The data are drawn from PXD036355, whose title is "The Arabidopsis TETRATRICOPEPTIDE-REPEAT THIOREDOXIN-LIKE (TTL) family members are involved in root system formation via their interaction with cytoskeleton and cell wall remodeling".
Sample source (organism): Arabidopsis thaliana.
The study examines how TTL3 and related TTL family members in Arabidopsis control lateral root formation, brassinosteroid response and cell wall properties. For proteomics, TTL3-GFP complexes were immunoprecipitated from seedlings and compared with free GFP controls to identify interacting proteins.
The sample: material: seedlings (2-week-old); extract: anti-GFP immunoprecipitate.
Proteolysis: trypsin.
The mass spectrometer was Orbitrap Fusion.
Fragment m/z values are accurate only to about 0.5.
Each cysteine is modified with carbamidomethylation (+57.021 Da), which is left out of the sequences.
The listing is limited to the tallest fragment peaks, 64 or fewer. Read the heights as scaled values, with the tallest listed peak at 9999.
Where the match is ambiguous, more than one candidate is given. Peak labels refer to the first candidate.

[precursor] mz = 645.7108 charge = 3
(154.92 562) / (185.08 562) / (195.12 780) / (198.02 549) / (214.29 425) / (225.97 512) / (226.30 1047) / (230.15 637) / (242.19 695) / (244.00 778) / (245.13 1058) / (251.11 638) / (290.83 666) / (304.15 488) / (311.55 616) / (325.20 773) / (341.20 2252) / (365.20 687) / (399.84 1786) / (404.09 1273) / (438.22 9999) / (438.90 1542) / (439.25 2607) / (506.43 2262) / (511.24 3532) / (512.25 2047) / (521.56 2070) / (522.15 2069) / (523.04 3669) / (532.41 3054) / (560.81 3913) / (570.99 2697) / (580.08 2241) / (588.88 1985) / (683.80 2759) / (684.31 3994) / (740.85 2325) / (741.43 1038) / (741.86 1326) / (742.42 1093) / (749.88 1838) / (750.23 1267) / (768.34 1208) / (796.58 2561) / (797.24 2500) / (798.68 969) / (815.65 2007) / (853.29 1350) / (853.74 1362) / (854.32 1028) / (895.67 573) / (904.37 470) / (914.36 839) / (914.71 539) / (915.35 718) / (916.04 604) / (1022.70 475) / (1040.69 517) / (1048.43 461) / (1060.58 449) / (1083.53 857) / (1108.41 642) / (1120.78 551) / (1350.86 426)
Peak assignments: nothing assigned
Candidate: unassigned